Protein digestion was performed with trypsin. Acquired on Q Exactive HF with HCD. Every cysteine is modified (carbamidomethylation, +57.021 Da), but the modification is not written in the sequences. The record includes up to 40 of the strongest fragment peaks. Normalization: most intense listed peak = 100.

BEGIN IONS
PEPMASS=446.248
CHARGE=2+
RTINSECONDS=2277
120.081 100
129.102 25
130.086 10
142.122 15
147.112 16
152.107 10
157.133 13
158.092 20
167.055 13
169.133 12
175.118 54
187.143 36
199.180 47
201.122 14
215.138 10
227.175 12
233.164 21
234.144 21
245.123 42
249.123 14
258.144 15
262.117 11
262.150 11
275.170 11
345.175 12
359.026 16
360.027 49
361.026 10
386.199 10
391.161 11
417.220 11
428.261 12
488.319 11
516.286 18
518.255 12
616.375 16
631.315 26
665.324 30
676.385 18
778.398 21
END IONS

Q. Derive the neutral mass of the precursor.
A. (m/z − 1.00728) × 2 = 890.481 Da.

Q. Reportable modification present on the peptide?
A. No, nothing to report.

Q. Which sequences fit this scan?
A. LLFNEQK (confidence 99%)

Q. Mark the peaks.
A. 147.112 y1 | 275.170 y2 | 518.255 y4 | 665.324 y5 | 778.398 y6 | 227.175 b2 | 129.102 y1-H2O | 130.086 y1-NH3 | 258.144 y2-NH3 | 386.199 y3-H2O | 199.180 a2 | 391.161 int. FNE | 120.081 Imm-F